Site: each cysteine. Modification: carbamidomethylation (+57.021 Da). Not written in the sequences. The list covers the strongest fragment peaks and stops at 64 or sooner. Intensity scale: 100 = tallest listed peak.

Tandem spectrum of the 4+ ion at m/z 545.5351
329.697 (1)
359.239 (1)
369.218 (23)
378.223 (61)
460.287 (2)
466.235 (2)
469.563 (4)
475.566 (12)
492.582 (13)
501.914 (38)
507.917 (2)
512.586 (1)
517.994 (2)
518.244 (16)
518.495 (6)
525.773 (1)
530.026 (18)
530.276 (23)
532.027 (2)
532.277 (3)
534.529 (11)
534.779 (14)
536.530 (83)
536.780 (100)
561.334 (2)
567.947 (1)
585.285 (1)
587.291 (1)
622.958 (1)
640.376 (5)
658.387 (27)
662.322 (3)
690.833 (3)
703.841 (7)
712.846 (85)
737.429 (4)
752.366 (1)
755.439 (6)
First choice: SRGPSQVDREGPGTPPTTLAR, good
PTMs: none
Theoretical neutral mass: 2178.1141 Da
Error: -1.3 ppm
Share of listed intensity explained: 41%
Bonds covered: 7 of 20
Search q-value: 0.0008
Protein: Membrane-associated phosphatidylinositol transfer protein 1 (Pitpnm1, O35954)
Taxon: Mus musculus
Measured neutral mass: 2178.111 Da
Explained peaks:
ion	m/z
y(3)	359.239
y(4)	460.287
y(5)	561.334
y(6)	658.387
y(6)²⁺	329.697
y(7)	755.439
y(7)²⁺	378.223
b(11)²⁺	585.285
b(13)²⁺	662.322
b(14)²⁺	712.846
b(14)³⁺	475.566
b(15)³⁺	507.917
y(6)-H2O	640.376
y(7)-H2O	737.429
y(7)-H2O²⁺	369.218
b(14)-H2O²⁺	703.841
b(15)-H2O²⁺	752.366

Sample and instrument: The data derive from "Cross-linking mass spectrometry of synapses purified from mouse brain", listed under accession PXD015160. Sampled organism(s): Mus musculus. The sample: material: hippocampal synaptosomes; treatment: DSSO cross-linking. Digestion protease: trypsin. The instrument was LTQ Orbitrap, and the fragmentation method was CID.